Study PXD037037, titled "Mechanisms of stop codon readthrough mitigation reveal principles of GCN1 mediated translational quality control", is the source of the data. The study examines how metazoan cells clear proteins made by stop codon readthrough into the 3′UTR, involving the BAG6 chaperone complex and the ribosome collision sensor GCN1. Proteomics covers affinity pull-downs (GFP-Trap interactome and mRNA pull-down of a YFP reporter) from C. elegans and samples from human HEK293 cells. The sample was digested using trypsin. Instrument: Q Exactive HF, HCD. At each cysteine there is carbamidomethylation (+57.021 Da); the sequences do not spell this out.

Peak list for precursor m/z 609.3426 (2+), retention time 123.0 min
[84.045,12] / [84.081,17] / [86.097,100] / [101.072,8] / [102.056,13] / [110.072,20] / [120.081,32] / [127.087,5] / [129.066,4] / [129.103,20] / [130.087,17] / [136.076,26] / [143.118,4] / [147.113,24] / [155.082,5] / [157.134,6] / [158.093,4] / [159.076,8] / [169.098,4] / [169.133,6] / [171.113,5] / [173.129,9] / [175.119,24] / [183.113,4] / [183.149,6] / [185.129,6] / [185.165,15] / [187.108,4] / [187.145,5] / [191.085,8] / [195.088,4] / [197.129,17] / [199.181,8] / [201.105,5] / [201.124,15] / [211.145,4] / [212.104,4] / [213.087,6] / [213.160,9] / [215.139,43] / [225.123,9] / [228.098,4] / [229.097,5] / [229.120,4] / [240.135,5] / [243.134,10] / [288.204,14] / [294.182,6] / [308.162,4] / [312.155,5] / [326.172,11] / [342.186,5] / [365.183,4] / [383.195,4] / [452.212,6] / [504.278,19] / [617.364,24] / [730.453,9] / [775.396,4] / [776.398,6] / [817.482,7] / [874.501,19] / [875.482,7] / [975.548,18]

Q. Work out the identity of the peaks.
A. {"84.05": "imm. E-H2O", "86.10": "imm. L/I", "102.06": "a1", "158.09": "y1-NH3", "159.08": "internal TG", "173.13": "internal SI-CO", "175.12": "y1", "183.11": "internal SI-H2O", "201.12": "internal SI", "215.14": "a2", "225.12": "b2-H2O", "243.13": "b2", "288.20": "y2", "326.17": "b3-H2O", "383.20": "b4-H2O", "504.28": "y4", "617.36": "y5", "730.45": "y6", "817.48": "y7", "874.50": "y8", "975.55": "y9"}

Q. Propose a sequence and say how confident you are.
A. ELTGSILSEIR, high

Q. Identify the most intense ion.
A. m/z 86.097 is imm. L/I: the immonium ion of leucine or isoleucine.

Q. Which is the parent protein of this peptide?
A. Protein EFR3 homolog (efr-3, Q09263, Caenorhabditis elegans), residues 790 to 800.

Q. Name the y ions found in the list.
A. y1, y2, y4, y5, y6, y7, y8 and y9.

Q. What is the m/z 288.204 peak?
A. The ion at m/z 288.204 is y2, corresponding to the last 2 residues (IR), charge 1+.